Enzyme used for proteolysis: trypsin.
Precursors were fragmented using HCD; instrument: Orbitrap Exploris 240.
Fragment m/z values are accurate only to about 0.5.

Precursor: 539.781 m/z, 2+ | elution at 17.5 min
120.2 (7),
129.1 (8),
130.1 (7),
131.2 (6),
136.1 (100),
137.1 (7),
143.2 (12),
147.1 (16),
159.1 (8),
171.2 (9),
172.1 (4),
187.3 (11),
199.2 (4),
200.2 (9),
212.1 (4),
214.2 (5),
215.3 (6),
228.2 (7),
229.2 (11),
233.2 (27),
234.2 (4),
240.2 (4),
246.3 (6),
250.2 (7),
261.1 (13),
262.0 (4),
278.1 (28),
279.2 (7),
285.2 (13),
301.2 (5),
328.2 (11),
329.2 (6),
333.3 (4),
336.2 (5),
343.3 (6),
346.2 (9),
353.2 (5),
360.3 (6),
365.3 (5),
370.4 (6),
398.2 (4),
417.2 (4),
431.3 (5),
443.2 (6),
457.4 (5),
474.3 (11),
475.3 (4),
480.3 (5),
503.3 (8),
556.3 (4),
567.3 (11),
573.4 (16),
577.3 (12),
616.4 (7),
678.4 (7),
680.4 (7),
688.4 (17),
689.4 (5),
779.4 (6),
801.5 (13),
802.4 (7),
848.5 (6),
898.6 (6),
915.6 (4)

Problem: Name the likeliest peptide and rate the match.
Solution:
1) YNLDVNNVK (prob. 99%)

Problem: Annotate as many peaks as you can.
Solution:
y(1)-H2O	129.1
y(1)	147.1
y(2)-H2O	228.2
y(2)-NH3	229.2
y(2)	246.3
a(2)	250.2
b(2)-NH3	261.1
b(2)	278.1
y(3)-NH3	343.3
y(3)	360.3
y(4)	474.3
y(4) M+1	475.3
y(5)-NH3	556.3
y(5)	573.4
a(5)	577.3
y(6)	688.4
y(6) M+1	689.4
y(7)	801.5
y(7) M+1	802.4
y(8)-NH3	898.6
y(8)	915.6

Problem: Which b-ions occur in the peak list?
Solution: b2.

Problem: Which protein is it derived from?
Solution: Integrin alpha-8-like (LOC107964400, A0A7M7L551), residues 30 to 38.